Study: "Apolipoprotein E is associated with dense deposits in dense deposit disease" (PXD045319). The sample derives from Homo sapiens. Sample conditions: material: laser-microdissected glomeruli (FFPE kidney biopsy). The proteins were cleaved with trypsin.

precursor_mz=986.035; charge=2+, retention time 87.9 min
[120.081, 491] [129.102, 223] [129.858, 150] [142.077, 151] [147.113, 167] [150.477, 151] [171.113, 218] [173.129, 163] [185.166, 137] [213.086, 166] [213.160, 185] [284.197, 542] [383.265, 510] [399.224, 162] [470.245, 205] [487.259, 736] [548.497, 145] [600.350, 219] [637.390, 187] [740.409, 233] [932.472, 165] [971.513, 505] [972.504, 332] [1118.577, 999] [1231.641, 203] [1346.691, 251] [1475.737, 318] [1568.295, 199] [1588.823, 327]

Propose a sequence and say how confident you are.
AVIVIQ[Deamidated]DIFGWQLPNTR, probability 99%

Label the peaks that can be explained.
1118.577 y9, 487.259 y4, 284.197 b3, 383.265 b4, 971.513 y8, 120.081 imm. F, 1588.823 y13, 1475.737 y12, 1346.691 y11, 740.409 b7, 600.350 y5, 171.113 b2, 470.245 y4-NH3, 1231.641 y10, 213.160 VI internal, 185.166 VI-CO internal